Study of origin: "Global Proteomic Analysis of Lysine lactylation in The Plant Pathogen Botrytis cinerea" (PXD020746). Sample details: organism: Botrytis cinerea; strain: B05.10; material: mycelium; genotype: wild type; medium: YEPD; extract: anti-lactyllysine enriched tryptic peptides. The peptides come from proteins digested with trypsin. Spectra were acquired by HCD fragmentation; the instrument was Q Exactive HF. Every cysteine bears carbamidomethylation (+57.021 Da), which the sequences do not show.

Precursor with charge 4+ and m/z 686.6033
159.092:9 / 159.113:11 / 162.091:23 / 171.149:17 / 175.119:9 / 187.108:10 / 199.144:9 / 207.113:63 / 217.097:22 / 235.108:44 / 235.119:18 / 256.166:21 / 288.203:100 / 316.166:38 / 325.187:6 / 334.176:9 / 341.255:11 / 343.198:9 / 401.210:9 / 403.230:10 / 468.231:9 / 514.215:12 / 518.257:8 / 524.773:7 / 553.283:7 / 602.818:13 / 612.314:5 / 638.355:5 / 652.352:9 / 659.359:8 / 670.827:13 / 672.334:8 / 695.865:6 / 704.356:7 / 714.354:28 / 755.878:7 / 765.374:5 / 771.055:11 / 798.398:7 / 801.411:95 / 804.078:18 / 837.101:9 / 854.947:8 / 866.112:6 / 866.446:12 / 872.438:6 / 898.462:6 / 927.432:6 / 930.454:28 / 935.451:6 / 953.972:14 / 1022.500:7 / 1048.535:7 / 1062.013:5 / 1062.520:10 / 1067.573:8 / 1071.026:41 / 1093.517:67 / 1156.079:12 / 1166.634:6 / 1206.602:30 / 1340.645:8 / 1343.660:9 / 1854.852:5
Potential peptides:
  FSVVGLPHYTIWHLYEPSVDDIR (confident)
PTMs: none; Share of listed intensity explained: 83%; Backbone bonds with an ion: 19 of 22; Residues whose order the peaks leave open: G5-L6, T10-I11, S18-V19
Peak assignments: 175.12 y1, 288.20 y2, 403.23 y3, 518.26 y4, 704.36 y6, 801.41 y7, 401.21 y7 2+, 930.45 y8, 1093.52 y9, 1206.60 y10, 1343.66 y11, 672.33 y11 2+, 765.37 y12 2+, 872.44 y14 2+, 953.97 y15 2+, 1022.50 y16 2+, 1071.03 y17 2+, 714.35 y17 3+, 1156.08 y19 2+, 771.06 y19 3+, 804.08 y20 3+, 837.10 y21 3+, 866.11 y22 3+, 235.11 b2, 334.18 b3, 1062.01 y17-H2O 2+, 1062.52 y17-NH3 2+, 217.10 b2-H2O, 316.17 b3-H2O, 898.46 b15-H2O 2+, 207.11 a2, 159.11 int(SV-CO), 171.15 int(VV-CO), 187.11 int(SV), 199.14 int(VV), 235.12 int(PH), 256.17 int(VVG), 343.20 int(SVVG), 514.22 int(PSVDD), 612.31 int(PHYTI), 798.40 int(PHYTIW), 159.09 imm W, 866.45 y22 3+ isotope